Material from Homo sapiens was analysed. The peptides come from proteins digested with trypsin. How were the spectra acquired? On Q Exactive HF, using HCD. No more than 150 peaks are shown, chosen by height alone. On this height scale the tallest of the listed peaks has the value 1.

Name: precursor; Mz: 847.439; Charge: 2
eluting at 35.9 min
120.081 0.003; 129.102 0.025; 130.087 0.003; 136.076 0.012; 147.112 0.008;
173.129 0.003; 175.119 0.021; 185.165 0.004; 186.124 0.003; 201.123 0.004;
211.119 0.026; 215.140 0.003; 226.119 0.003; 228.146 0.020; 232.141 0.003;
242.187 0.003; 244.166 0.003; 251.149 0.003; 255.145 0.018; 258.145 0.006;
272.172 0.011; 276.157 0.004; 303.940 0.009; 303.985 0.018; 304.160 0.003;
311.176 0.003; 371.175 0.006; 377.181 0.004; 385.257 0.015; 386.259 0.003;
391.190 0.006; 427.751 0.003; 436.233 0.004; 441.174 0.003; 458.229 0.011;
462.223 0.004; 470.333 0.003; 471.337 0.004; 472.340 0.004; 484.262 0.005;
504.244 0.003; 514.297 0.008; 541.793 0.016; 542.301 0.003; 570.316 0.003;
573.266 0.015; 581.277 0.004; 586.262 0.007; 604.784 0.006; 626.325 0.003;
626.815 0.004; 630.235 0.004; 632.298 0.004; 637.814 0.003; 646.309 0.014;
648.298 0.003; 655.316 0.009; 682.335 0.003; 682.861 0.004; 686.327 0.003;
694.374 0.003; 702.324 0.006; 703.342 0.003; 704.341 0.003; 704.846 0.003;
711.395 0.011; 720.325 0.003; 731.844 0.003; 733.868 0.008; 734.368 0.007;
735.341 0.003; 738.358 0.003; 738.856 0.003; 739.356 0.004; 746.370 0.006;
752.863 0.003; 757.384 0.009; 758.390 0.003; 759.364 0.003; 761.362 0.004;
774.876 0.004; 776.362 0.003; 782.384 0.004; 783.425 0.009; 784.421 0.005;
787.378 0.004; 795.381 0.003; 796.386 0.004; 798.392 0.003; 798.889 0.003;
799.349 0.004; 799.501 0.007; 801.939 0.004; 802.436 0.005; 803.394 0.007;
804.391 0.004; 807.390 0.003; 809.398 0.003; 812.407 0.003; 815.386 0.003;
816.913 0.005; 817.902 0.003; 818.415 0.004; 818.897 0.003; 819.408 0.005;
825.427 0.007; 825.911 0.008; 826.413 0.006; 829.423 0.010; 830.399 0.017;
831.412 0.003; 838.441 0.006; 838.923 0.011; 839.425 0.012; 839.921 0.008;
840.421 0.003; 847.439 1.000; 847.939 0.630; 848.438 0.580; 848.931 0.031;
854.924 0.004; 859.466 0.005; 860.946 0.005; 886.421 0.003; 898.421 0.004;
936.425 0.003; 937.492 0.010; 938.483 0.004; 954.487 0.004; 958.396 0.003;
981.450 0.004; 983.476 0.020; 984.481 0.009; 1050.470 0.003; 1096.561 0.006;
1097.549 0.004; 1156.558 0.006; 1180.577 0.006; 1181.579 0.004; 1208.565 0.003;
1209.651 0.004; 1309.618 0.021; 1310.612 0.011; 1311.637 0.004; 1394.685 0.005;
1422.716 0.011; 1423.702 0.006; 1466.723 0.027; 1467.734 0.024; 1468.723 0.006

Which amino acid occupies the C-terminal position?
Arginine [R].

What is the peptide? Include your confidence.
1. ARPC[Carbamidomethyl]IIPENEEIPR: 99%

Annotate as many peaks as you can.
175.119 -> y1 | 272.172 -> y2 | 385.257 -> y3 | 514.297 -> y4 | 757.384 -> y6 | 886.421 -> y7 | 983.476 -> y8 | 1096.561 -> y9 | 1209.651 -> y10 | 1466.723 -> y12 | 733.868 -> y12 2+ | 228.146 -> b2 | 711.395 -> b6 | 937.492 -> b8 | 1180.577 -> b10 | 1309.618 -> b11 | 655.316 -> b11 2+ | 1422.716 -> b12 | 255.145 -> y2-NH3 | 803.394 -> y13-NH3 2+ | 211.119 -> b2-NH3 | 581.277 -> b5-NH3 | 694.374 -> b6-NH3 | 646.309 -> b11-H2O 2+ | 703.342 -> b12-NH3 2+ | 838.441 -> parent-H2O 2+ | 838.923 -> parent-NH3 2+ | 847.439 -> parent 2+ | 371.175 -> int. PC[Carbamidomethyl]I | 484.262 -> int. PC[Carbamidomethyl]II | 386.259 -> y3 iso1 | 734.368 -> y12 2+ iso1 | 758.390 -> y6 iso1 | 839.425 -> parent-NH3 2+ iso1 | 839.921 -> parent-NH3 2+ iso2 | 840.421 -> parent-NH3 2+ iso3 | 847.939 -> parent 2+ iso1 | 848.438 -> parent 2+ iso2 | 984.481 -> y8 iso1 | 1181.579 -> b10 iso1 | 1310.612 -> b11 iso1 | 1467.734 -> y12 iso1

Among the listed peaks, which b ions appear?
b2, b6, b8, b10, b11 and b12.

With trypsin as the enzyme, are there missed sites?
Zero.